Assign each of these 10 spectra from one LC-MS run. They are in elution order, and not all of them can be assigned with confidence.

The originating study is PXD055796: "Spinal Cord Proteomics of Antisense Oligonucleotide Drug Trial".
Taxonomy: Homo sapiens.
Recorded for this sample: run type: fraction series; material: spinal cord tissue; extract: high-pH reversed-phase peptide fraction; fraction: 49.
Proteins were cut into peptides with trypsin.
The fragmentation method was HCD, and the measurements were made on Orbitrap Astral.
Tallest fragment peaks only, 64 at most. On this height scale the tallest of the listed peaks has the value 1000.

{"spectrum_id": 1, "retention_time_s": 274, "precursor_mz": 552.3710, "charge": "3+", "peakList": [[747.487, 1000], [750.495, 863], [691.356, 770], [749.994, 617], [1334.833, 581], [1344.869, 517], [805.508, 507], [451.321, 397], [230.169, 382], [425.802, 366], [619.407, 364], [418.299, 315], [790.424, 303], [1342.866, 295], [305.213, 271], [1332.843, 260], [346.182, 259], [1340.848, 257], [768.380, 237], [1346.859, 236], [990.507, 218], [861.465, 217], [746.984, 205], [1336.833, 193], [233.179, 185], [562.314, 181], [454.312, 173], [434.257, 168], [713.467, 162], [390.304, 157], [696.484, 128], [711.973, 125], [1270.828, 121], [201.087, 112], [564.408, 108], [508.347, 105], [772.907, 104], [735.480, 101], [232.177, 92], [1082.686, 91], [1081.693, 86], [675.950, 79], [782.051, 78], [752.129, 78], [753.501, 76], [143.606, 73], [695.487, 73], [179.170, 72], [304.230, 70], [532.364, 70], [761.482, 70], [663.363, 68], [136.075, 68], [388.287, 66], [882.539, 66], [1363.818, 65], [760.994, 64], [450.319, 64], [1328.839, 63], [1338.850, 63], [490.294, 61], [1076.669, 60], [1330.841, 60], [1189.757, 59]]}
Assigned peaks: 805.508 (y5) | 451.321 (y1) | 425.802 (b2(2+)) | 619.407 (y6(2+)) | 418.299 (b1) | 305.213 (intact tag) | 454.312 (b3(2+)) | 390.304 (a1) | 564.408 (y2)
ID: [TMTpro]-LK[TMTpro]GPSLK[TMTpro] 0.95
Bond coverage: 5 of 6; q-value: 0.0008

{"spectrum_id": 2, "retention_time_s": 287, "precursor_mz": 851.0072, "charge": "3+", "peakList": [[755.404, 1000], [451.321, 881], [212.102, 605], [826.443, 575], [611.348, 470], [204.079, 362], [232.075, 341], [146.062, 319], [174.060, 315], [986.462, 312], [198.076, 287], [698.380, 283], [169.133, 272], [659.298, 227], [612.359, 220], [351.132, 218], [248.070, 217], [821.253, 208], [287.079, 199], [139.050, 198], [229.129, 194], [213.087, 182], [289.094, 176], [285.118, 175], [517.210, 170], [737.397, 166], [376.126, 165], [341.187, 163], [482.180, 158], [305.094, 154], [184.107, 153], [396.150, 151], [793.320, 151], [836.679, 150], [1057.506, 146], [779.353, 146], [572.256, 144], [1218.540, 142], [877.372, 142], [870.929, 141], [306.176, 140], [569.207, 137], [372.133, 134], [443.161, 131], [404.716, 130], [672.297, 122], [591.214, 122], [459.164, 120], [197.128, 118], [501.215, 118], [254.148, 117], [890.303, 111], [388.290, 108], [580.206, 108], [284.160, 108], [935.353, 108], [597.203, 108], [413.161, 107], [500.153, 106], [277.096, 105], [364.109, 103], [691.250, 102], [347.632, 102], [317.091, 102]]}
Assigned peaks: 755.404 (y4) | 451.321 (y1) | 826.443 (y5) | 611.348 (y2) | 146.062 (a1) | 174.060 (b1) | 986.462 (y6) | 698.380 (y3) | 289.094 (internal C[Carbamidomethyl]AG) | 737.397 (y4-18) | 376.126 (internal GSC[Carbamidomethyl]A) | 341.187 (y3-17(2+)) | 793.320 (y19(3+)) | 1057.506 (y7) | 779.353 (y12(2+)) | 306.176 (y2(2+)) | 372.133 (internal PNC[Carbamidomethyl]) | 404.716 (y5-18(2+)) | 672.297 (y10-18(2+)) | 459.164 (internal PNC[Carbamidomethyl]S) | 501.215 (internal PVGSC[Carbamidomethyl]) | 254.148 (internal PVG) | 284.160 (internal SPV)
ID: [Acetyl]-MDPNC[Carbamidomethyl]SC[Carbamidomethyl]SPVGSC[Carbamidomethyl]AC[Carbamidomethyl]AGSC[Carbamidomethyl]K[TMTpro] 0.90
Bond coverage: 9 of 19; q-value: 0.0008; Source protein: Metallothionein-1X (MT1X, P80297)

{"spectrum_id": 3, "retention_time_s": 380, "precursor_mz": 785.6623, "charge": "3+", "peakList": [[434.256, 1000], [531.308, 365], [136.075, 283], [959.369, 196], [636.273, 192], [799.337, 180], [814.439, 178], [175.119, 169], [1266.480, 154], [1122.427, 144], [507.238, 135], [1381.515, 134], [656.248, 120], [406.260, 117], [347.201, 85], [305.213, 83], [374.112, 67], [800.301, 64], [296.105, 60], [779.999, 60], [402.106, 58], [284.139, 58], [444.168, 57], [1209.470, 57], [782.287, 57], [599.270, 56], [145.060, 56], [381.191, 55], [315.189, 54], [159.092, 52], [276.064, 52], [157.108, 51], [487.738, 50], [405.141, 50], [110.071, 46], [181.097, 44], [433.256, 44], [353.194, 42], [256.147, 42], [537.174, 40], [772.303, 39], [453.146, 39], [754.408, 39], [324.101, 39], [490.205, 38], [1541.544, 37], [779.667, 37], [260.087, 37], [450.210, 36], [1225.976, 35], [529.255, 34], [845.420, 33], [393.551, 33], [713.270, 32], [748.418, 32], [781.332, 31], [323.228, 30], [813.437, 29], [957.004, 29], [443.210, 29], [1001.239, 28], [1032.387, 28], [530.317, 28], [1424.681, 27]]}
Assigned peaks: 434.256 (b1) | 531.308 (b2) | 136.075 (immonium Y) | 959.369 (y7) | 636.273 (y5) | 799.337 (y6) | 814.439 (b4) | 175.119 (y1) | 1266.480 (y10) | 1122.427 (y8) | 507.238 (y4) | 1381.515 (y11) | 656.248 (internal PPWC[Carbamidomethyl]D) | 406.260 (a1) | 347.201 (y3) | 305.213 (intact tag) | 296.105 (internal YC[Carbamidomethyl]-28) | 779.999 (precursor-17(3+)) | 284.139 (internal PW) | 444.168 (internal PWC[Carbamidomethyl]) | 1209.470 (y9) | 145.060 (internal GS) | 381.191 (internal PPW) | 159.092 (immonium W) | 276.064 (internal C[Carbamidomethyl]D) | 157.108 (y1-18) | 453.146 (internal C[Carbamidomethyl]YE) | 324.101 (internal YC[Carbamidomethyl]) | 490.205 (y4-17) | 1541.544 (y12) | 779.667 (precursor-18(3+)) | 260.087 (internal DGS) | 713.270 (internal PPWC[Carbamidomethyl]DG) | 781.332 (y6-18)
ID: [TMTpro]-EPPWC[Carbamidomethyl]DGSYC[Carbamidomethyl]YEC[Carbamidomethyl]TAR 0.99
Bond coverage: 13 of 15; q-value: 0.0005; Source protein: Rabankyrin-5 (ANKFY1, Q9P2R3)

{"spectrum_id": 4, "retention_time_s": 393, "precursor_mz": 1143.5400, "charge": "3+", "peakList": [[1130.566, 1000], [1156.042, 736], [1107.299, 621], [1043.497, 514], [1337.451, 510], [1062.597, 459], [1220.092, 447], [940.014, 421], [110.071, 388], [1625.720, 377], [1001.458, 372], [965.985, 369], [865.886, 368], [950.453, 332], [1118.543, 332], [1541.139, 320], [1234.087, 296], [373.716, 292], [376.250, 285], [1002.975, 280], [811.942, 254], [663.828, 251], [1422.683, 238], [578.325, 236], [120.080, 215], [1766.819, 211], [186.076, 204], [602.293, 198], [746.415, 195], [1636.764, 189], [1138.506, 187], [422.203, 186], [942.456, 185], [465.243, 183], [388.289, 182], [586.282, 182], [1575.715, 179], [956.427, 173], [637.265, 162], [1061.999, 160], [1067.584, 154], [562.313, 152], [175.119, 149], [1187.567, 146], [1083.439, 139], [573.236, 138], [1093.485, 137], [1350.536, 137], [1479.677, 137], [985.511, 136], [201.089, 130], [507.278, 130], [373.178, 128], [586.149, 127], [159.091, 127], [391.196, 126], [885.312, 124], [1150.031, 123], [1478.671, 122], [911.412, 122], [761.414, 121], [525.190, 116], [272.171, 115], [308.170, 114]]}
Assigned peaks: 1156.042 (y23(2+)) | 1043.497 (y21(2+)) | 110.071 (immonium H) | 865.886 (y17(2+)) | 1118.543 (b8) | 1234.087 (b22(2+)) | 578.325 (b2) | 120.080 (immonium F) | 746.415 (b4) | 465.243 (b1) | 1575.715 (y16-18) | 175.119 (y1) | 1187.567 (y12) | 1479.677 (y15+i) | 985.511 (b7-18) | 201.089 (y3-18(2+)) | 1150.031 (b20(2+)) | 1478.671 (y15) | 308.170 (internal GLH)
ID: [TMTpro]-C[Carbamidomethyl]LPAAEGDPQGQGLHDGSFGPASGTLGQEDR 0.90
Bond coverage: 11 of 30; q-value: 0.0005; Source protein: Phosphatidylinositol 3,4,5-trisphosphate-dependent Rac exchanger 1 protein (PREX1, Q8TCU6)

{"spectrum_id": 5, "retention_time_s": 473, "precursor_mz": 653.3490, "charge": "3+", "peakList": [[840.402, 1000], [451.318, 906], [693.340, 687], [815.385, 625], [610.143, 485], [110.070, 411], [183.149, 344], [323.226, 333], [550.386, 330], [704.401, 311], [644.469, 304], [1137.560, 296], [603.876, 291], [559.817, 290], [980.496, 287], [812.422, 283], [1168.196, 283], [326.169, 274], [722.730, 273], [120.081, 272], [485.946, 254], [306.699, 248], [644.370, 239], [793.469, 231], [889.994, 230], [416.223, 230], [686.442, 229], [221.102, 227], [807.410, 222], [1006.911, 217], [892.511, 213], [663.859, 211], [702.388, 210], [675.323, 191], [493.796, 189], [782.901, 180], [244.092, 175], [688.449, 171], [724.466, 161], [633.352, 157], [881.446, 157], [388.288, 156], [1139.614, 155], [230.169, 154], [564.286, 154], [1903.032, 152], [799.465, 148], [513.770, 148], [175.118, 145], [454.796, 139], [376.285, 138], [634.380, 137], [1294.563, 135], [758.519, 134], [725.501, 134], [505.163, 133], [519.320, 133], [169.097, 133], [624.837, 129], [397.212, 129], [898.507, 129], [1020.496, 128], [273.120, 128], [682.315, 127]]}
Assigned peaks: 840.402 (b5) | 451.318 (y1) | 693.340 (b4) | 550.386 (y2) | 559.817 (y7(2+)) | 326.169 (internal PLD) | 120.081 (immonium F) | 793.469 (y4) | 675.323 (b4-18) | 633.352 (y8(2+)) | 564.286 (a3) | 624.837 (y8-17(2+))
ID: [TMTpro]-DDGTFPLDNEVK[TMTpro] 0.90
Bond coverage: 5 of 11; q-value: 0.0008; Source protein: DEP domain-containing mTOR-interacting protein (DEPTOR, Q8TB45)

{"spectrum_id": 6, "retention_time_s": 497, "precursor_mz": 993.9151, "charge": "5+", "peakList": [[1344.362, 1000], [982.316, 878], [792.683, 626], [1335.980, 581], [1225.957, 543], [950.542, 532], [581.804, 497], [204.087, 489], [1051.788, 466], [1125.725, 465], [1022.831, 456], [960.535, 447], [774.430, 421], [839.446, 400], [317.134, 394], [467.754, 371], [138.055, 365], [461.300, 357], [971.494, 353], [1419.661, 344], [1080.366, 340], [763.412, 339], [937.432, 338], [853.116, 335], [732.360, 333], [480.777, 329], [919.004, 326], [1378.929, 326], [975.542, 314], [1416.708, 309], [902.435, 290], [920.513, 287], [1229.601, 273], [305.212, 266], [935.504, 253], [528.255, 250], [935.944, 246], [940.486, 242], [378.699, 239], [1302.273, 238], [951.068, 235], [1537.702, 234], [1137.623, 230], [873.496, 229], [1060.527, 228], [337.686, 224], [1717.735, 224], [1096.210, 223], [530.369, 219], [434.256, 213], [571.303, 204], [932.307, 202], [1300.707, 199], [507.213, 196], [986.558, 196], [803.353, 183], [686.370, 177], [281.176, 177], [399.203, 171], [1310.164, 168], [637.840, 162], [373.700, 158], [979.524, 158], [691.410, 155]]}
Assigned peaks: 1344.362 (b28(3+)) | 1225.957 (y24(3+)) | 960.535 (b6) | 305.212 (intact tag) | 935.504 (y5) | 434.256 (b1) | 986.558 (y12(2+)) | 686.370 (y9(2+)) | 637.840 (y8(2+))
ID: [TMTpro]-ETQTPVMAQPK[TMTpro]EDEEEDDDVVAPK[TMTpro]PPIEPEEEK[TMTpro] 0.60

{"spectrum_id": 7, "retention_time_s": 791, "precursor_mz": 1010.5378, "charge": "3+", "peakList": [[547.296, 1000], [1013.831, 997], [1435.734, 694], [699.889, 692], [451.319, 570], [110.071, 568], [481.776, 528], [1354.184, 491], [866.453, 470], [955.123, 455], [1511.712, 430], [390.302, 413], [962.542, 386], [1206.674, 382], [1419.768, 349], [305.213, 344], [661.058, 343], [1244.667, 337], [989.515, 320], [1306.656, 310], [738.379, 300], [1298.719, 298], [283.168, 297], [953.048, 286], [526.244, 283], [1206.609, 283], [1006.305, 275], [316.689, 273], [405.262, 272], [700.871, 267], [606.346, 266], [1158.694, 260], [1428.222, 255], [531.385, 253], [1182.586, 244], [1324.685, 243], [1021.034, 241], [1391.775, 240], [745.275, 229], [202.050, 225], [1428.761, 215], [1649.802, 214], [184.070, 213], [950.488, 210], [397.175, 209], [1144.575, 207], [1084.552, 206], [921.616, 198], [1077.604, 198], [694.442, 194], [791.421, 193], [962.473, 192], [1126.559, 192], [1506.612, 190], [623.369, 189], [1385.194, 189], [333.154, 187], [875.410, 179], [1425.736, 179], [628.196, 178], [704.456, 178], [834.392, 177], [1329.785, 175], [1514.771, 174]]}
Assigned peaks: 547.296 (b6(2+)) | 451.319 (y1) | 110.071 (immonium H) | 481.776 (b5(2+)) | 866.453 (b12(2+)) | 390.302 (a1) | 962.542 (b5) | 1206.674 (b7) | 305.213 (intact tag) | 1306.656 (y19(2+)) | 1298.719 (y8) | 531.385 (b2) | 1144.575 (b17-18(2+)) | 1077.604 (y6-17) | 694.442 (b3) | 333.154 (internal FGQ)
ID: [TMTpro]-LLYMHMLGYPAHFGQLEC[Carbamidomethyl]LK[TMTpro] 0.90
Bond coverage: 8 of 19; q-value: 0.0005; Source protein: AP-1 complex subunit gamma-1 (AP1G1, O43747)

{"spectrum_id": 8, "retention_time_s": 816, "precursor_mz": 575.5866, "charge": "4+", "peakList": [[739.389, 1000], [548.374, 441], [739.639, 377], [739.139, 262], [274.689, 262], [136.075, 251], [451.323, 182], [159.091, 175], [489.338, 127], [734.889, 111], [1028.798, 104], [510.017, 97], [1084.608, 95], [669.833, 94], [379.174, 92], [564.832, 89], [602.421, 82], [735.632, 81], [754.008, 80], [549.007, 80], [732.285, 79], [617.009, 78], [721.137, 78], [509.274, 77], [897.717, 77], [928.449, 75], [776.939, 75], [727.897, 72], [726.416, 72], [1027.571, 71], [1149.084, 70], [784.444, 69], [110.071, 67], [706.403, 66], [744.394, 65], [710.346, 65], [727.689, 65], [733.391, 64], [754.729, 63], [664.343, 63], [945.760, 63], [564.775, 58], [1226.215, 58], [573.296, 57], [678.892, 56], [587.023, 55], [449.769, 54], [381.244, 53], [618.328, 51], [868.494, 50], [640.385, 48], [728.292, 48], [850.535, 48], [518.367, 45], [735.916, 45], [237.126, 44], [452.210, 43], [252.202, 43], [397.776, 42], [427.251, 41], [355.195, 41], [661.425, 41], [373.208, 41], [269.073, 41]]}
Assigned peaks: 548.374 (y2) | 274.689 (y2(2+)) | 136.075 (immonium Y) | 451.323 (y1) | 159.091 (immonium W) | 489.338 (b2) | 602.421 (b3) | 373.208 (internal TTGL)
ID: [TMTpro]-LALVGNWGTTGLTYPK[TMTpro] 0.90
Bond coverage: 4 of 15; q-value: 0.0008; Source protein: Dysferlin (DYSF, O75923)

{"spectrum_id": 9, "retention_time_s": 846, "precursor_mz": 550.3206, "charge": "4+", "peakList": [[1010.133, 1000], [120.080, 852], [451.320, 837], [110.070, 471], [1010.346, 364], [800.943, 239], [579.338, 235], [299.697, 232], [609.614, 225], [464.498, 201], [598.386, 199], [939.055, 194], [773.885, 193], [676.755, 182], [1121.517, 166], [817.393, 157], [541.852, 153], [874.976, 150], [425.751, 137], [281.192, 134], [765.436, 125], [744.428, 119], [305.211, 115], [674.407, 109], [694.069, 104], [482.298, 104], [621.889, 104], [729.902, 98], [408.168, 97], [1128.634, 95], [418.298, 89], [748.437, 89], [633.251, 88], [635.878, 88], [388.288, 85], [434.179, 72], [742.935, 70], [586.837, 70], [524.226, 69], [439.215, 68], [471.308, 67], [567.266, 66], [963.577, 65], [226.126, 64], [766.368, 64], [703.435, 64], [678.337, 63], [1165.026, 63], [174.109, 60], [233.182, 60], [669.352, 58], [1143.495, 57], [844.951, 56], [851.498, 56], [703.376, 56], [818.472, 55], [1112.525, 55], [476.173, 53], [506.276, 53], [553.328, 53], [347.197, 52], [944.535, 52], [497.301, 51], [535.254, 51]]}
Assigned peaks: 120.080 (immonium F) | 451.320 (y1) | 110.070 (immonium H) | 800.943 (b13(2+)) | 579.338 (b8(2+)) | 299.697 (y2(2+)) | 598.386 (y2) | 765.436 (b12(2+)) | 729.902 (b11(2+)) | 748.437 (y11(2+)) | 635.878 (b9(2+)) | 439.215 (internal HGLM) | 963.577 (b6) | 703.435 (b4)
ID: [TMTpro]-ADVLFIHGLMGAAFK[TMTpro] 0.99
Bond coverage: 8 of 14; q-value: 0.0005; Source protein: Protein SERAC1 (SERAC1, Q96JX3)

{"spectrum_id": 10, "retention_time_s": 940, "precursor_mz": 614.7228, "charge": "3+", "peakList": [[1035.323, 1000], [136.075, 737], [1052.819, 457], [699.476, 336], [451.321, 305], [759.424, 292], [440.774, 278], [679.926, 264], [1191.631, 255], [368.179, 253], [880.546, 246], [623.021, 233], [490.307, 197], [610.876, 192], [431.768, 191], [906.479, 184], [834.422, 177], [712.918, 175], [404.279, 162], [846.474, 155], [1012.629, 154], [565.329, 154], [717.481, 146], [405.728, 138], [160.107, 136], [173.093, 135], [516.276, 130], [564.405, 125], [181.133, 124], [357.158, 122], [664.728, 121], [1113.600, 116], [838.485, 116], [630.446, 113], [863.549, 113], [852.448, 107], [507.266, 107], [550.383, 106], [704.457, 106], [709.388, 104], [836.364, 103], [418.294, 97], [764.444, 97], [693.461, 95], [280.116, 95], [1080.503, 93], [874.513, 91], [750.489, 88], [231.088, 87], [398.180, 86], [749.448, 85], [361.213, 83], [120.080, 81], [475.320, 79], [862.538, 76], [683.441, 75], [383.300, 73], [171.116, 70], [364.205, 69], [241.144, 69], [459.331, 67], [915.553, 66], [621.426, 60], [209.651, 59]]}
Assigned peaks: 136.075 (immonium Y) | 699.476 (b4-18) | 451.321 (y1) | 880.546 (b5) | 717.481 (b4) | 564.405 (y2) | 630.446 (b3) | 863.549 (y5) | 418.294 (b1) | 862.538 (b5-18) | 621.426 (y3)
ID: [TMTpro]-LVLSYVLEGLK[TMTpro] 0.99
Bond coverage: 8 of 10; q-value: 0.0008; Source protein: Erythroid differentiation-related factor 1 (EDRF1, Q3B7T1)